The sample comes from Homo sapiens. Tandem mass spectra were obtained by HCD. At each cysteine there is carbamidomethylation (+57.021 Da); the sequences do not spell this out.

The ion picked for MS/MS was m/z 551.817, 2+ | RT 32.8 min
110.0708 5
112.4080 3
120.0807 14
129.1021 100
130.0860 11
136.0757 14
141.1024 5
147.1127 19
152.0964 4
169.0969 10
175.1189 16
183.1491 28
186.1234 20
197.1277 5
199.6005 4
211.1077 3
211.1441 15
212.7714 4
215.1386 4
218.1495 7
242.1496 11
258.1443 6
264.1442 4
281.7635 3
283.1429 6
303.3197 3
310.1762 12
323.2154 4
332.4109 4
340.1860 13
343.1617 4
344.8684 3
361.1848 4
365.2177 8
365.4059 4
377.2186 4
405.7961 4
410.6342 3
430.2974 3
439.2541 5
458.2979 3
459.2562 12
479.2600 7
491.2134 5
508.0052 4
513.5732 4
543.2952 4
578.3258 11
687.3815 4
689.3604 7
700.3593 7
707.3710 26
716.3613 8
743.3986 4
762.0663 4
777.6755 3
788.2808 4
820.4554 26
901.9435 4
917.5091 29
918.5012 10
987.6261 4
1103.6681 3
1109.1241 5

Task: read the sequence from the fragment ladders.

The 2+ precursor at m/z 551.817 corresponds to a neutral mass of 1101.619 Da.

From a start of water plus a proton (19.018), the y ions read from the C-terminal end:
y1 147.1127: +128.0949 = K
y2 218.1495: +71.0368 = A
y3 365.2177: +147.0682 = F
y4 479.2600: +114.0423 = N
y5 578.3258: +99.0658 = V
y6 707.3710: +129.0452 = E
y7 820.4554: +113.0844 = L/I
y8 917.5091: +97.0537 = P
What is left from the last y ion to MH+: 185.12 = a mass that would fit G + K

Result: (185.12 Da)PLEVNFAK, incomplete where a mass is shown. L = Leu or Ile.

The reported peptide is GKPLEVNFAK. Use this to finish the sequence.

185.12 Da is GK, whose residues add up to 185.116.
Calculated mass 1101.618 Da; observed 1101.619 Da.

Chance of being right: 0.99
Interpreted peaks: 120.0807 imm(F); 129.1021 y1-H2O; 130.0860 y1-NH3; 147.1127 y1; 169.0969 b2-NH3; 186.1234 b2; 218.1495 y2; 340.1860 internal PLE; 343.1617 internal EVN; 361.1848 internal VNF; 365.2177 y3; 439.2541 internal PLEV; 459.2562 y8 2+; 479.2600 y4; 578.3258 y5; 689.3604 y6-H2O; 707.3710 y6; 820.4554 y7; 917.5091 y8